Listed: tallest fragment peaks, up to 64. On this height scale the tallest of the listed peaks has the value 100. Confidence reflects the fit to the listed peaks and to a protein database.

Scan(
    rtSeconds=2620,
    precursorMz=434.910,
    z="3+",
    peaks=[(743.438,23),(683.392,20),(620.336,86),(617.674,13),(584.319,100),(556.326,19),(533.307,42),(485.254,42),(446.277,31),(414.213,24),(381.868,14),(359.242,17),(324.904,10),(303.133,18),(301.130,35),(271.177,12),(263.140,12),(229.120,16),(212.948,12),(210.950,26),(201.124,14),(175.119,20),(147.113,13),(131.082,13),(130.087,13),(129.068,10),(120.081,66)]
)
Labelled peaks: 175.12: y1 +R, 359.24: y3 +AL, 446.28: y4 +S, 533.31: y5 +S, 620.34: y6 +S, 301.13: b2 +YH, 414.21: b3 +L, 485.25: b4 +A, 584.32: b5 +V, 683.39: b6 +V, 271.18: y2-17, 556.33: a5
What it could be:
- YHLAVVSSSALR (high)
Mods: none
Formula: C58H95N17O17
Calculated mass: 1301.7092 Da
Cleavages seen: 9 of 11
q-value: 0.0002
Observed mass: 1301.708 Da
Residues the ladder does not order: Y1-H2, A10-L11

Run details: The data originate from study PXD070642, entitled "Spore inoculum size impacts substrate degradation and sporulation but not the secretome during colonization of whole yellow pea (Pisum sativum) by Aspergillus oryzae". Organisms in this study: Lathyrus oleraceus and Aspergillus oryzae RIB40. The sample: material: aqueous extract of colonized pea; time: 7 days; medium: whole yellow pea (solid-state fermentation). The proteins were cleaved with trypsin. What were the spectra measured on? Orbitrap Exploris 480.